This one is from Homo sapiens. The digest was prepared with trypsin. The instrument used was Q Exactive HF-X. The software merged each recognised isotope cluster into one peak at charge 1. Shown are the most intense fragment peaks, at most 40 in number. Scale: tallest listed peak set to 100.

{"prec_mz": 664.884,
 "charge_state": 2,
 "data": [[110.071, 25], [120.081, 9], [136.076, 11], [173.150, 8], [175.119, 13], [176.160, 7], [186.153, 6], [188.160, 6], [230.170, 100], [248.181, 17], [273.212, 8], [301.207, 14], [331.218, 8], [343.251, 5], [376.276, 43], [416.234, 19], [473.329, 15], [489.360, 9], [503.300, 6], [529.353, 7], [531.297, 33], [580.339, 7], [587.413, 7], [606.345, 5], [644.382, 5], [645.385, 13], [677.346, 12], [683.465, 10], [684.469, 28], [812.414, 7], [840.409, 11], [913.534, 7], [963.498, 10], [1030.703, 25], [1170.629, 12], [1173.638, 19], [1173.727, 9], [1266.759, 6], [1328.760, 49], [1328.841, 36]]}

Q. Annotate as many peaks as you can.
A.
y1: 376.276
y2: 489.360
y5: 913.534
b1: 301.207
b2: 416.234
b4: 677.346
b5: 840.409
a1: 273.212
a5: 812.414
prec: 1328.760
F immonium: 120.081
Y immonium: 136.076
tag ion: 230.170

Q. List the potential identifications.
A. (+229.16)-ADFNYIK(+229.16)
ID confidence: 98%

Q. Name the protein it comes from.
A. Serine/threonine-protein kinase SMG1 (SMG1, Q96Q15), residues 1226 to 1232.

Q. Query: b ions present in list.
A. b1, b2, b4 and b5.